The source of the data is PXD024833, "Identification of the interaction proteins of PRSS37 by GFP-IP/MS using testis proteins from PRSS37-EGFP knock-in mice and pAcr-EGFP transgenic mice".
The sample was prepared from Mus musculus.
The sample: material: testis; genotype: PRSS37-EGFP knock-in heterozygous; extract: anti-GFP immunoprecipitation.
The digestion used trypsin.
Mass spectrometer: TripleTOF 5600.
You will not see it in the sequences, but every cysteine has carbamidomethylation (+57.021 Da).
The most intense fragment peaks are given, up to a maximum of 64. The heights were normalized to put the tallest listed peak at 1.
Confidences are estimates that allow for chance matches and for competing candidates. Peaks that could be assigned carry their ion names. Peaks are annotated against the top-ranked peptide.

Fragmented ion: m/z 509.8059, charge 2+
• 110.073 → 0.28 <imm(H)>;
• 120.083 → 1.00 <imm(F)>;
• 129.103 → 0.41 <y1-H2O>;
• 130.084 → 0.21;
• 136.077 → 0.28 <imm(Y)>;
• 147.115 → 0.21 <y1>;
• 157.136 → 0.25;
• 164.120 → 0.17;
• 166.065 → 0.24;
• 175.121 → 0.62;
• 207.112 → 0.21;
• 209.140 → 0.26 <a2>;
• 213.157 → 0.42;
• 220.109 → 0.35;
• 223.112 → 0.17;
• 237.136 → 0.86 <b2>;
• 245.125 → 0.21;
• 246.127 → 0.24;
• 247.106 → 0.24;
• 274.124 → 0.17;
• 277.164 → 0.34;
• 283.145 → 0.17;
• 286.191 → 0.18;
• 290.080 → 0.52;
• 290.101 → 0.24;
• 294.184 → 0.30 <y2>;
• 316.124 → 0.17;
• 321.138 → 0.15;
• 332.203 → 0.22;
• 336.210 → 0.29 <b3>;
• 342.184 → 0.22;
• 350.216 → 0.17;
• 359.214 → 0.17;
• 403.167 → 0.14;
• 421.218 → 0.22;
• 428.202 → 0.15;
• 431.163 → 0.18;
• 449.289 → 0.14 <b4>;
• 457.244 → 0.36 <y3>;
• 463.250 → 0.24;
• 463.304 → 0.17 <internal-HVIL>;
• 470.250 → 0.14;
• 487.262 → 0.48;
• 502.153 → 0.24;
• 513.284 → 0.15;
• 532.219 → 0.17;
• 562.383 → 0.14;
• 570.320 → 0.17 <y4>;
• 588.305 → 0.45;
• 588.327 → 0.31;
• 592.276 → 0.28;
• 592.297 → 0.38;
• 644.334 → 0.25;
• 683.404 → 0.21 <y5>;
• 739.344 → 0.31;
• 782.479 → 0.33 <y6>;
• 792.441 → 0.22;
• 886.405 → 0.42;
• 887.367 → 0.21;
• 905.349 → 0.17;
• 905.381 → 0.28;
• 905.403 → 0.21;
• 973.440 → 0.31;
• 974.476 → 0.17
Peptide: VHVILYFK, 0.99
Elemental formula: C52H79N11O10 | Error: -3.8 ppm | Matched intensity: 30% | Cleavages seen: 6 of 7 | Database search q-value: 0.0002 | Protein: Calreticulin-3 (Calr3, Q9D9Q6) | Neutral mass: 1017.597 Da | Order not fixed by the main ion series: V1-H2